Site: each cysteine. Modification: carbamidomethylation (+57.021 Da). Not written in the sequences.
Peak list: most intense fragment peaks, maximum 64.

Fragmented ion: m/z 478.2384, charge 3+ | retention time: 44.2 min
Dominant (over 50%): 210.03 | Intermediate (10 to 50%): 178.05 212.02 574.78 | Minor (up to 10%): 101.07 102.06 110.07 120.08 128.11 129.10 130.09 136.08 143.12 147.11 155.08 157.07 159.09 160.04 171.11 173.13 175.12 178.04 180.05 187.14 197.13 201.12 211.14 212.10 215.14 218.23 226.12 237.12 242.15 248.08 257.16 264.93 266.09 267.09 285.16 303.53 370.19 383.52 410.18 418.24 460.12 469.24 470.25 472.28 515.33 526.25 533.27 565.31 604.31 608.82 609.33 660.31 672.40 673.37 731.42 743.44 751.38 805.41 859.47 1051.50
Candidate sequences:
* LGNPGGWFADKDR	99%
Molecular formula: C64H93N19O19
Calculated mass: 1431.6895 Da
Mass error: +2.7 ppm
Matched intensity: 22%
Bond coverage: 9 of 12
Interpreted peaks: immonium F at 120.08, a2 at 143.12, immonium W at 159.09, b2 at 171.11, y1 at 175.12, internal PGG at 212.10, a3 at 257.16, b3 at 285.16, y10^3 at 383.52, y3 at 418.24, y9^2 at 526.25, y4 at 533.27, y10^2 at 574.78, y5 at 604.31, y12^2 at 660.31, y6 at 751.38, y9 at 1051.50

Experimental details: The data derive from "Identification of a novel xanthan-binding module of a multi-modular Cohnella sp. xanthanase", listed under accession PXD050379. Taxonomy: Cohnella sp. The sample: strain: 56 VKM B-36720; genome: JAZDQE000000000; material: culture supernatant (secretome); extract: in-gel tryptic digest. Proteolysis was carried out with trypsin. The fragmentation method was HCD, and the measurements were made on Q Exactive HF.